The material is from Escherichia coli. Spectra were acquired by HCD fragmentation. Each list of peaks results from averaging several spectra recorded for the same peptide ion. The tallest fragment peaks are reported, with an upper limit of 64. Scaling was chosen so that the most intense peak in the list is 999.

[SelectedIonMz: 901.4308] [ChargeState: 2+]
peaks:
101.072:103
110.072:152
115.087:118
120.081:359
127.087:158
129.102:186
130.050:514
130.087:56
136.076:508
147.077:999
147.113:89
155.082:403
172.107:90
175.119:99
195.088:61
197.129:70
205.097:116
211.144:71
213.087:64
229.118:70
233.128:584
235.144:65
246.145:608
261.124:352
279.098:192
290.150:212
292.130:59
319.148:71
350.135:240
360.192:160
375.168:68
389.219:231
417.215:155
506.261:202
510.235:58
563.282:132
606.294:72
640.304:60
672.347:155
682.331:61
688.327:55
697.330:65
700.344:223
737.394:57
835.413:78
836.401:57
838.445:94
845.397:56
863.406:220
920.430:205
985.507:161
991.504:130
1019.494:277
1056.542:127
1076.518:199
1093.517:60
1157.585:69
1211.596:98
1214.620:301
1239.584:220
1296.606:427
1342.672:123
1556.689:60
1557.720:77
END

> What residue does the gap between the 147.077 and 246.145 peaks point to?
The spacing comes out at 99.068. That corresponds to valine (V), residue mass 99.068.

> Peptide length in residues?
It has 17 residues.

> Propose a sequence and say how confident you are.
FGSTLGHYGVGYGPYVQ [high]

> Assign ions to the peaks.
101.07 = imm. Q | 110.07 = imm. H | 120.08 = imm. F | 127.09 = GP-CO internal | 130.05 = y1-NH3 | 136.08 = imm. Y | 147.08 = y1 | 155.08 = GP internal | 195.09 = GH internal | 205.10 = b2 | 229.12 = y2-NH3 | 233.13 = PY-CO internal | 246.15 = y2 | 261.12 = PY internal | 292.13 = b3 | 360.19 = PYV internal | 375.17 = b4-H2O | 417.22 = GPYV internal | 506.26 = b5 | 563.28 = b6 | 672.35 = a7 | 682.33 = b7-H2O | 688.33 = b14-H2O++ | 697.33 = b14++ | 700.34 = b7 | 835.41 = a8 | 845.40 = b8-H2O | 863.41 = b8 | 920.43 = b9 | 991.50 = a10 | 1019.49 = b10 | 1076.52 = b11 | 1211.60 = a12 | 1239.58 = b12 | 1296.61 = b13

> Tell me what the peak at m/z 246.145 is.
The ion observed at m/z 246.145 is y2. It represents the last 2 residues (VQ), charge 1+.